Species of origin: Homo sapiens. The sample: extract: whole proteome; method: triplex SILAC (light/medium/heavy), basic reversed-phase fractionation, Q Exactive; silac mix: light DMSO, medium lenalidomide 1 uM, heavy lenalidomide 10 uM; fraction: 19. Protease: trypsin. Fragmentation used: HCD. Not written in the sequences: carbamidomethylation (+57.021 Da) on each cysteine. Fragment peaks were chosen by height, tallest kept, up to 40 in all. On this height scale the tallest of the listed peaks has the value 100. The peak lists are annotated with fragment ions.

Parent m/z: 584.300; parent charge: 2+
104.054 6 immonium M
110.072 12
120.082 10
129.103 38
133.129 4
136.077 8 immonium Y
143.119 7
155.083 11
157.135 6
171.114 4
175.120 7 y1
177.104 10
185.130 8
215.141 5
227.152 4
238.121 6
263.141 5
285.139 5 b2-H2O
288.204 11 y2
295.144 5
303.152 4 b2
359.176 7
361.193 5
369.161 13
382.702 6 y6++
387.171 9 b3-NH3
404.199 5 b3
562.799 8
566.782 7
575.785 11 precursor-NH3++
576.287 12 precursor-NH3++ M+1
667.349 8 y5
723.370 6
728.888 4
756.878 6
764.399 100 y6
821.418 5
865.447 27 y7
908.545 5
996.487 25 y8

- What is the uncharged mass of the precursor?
  Computed: 1166.585 Da. Method: (m/z − 1.00728) × 2.

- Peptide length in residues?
  Length: 9 residues.

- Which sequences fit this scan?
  {"[Carbamyl]-KMTPSYEIR": "99%"}